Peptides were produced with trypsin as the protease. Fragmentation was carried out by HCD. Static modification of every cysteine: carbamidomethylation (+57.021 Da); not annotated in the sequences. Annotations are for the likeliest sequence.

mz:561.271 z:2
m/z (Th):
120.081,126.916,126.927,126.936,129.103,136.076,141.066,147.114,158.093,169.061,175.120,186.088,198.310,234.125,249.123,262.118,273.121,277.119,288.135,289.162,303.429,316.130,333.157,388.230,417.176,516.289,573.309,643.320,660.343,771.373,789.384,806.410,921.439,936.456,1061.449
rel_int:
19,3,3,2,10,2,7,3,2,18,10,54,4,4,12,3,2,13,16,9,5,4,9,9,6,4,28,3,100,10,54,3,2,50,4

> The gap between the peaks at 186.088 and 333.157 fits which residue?
Here the gap is 147.069, a match for phenylalanine (F) with its residue mass of 147.068.

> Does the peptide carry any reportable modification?
No, there is none to report.

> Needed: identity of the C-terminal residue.
Arginine [R].

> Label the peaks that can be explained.
y1	175.120
y2	289.162
y3	388.230
y4	516.289
y5	573.309
y6	660.343
y7	789.384
y8	936.456
b2	186.088
b3	333.157
y6-17	643.320
y7-18	771.373
b2-17	169.061
b3-17	316.130
a2	158.093
internal-NF-28	234.125
internal-FE-28	249.123
internal-NF	262.118
internal-SGQ	273.121
internal-FE	277.119
imm F	120.081

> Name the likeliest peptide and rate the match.
ANFESGQVNR (0.99)

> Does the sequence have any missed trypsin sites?
No missed sites.

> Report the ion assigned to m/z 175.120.
The m/z 175.120 peak is y1, meaning the last residue (R), charge 1+.